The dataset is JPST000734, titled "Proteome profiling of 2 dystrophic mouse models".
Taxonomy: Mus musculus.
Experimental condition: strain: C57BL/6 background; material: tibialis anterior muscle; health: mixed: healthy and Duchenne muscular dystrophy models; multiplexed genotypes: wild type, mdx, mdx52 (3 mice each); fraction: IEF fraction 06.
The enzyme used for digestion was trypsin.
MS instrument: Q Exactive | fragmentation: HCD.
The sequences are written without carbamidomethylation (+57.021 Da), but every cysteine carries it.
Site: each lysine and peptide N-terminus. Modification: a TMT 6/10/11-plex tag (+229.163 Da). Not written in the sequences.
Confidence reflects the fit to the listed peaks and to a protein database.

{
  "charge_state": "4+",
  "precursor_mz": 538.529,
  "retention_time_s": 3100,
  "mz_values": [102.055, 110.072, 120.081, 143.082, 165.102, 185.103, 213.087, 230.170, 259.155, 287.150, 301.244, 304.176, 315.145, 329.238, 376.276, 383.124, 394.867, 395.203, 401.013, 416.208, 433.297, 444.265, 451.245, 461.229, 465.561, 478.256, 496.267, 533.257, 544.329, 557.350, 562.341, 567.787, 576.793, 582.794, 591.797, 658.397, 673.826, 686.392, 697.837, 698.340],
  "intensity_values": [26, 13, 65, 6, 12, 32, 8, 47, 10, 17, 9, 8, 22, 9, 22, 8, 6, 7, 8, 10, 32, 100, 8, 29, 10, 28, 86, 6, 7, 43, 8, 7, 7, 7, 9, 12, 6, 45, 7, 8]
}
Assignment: VDIEAPDVSIEGPEGK + a calcium ion in place of two protons (+37.947 Da) (site open), 0.90
Neutral mass: 2150.087 Da
Assignments: b2 (444.265), intact tag (230.170), b4 (686.392), b3 (557.350), y2 (433.297), E immonium (102.055), y1 (376.276), a4 (658.397), b1 (329.238), y9(2+) (591.797), a1 (301.244), y11(2+) isotope (698.340), y3 (562.341), y3-H2O (544.329), y11(2+) (697.837), y9-H2O(2+) (582.794), y8-H2O(2+) (533.257)